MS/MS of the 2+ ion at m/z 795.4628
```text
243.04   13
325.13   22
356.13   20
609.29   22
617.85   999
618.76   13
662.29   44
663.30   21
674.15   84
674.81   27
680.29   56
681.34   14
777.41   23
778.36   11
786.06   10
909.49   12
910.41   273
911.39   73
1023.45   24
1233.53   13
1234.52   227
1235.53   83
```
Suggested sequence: ELIPNIPFQMLLR[+6.0201]
Posterior probability: 90%
Formula: C68[13C]6H122N18O18S; Mass error: +0.3 ppm; Share of listed intensity explained: 93%; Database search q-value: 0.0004; Protein match: Pyruvate carboxylase, mitochondrial (PC, P11498); Protein positions: 632-644; Species: Homo sapiens; Neutral mass: 1588.911 Da
What each peak is:
243.04 → b2
356.13 → b3
617.85 → y10^2
662.29 → b6-18
674.15 → y11^2
680.29 → b6
681.34 → b6 iso1
777.41 → b7
778.36 → b7 iso1
910.41 → y7
911.39 → y7 iso1
1023.45 → y8
1234.52 → y10
1235.53 → y10 iso1

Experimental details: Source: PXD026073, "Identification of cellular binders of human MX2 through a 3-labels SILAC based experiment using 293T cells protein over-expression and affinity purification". The origin of the sample is Homo sapiens. Recorded for this sample: strain: 293T; material: cell lysate; extract: streptavidin affinity purification. The protease used was trypsin. The spectra were recorded on LTQ Orbitrap Velos. The fragment scans are low resolution (about ±0.5 m/z).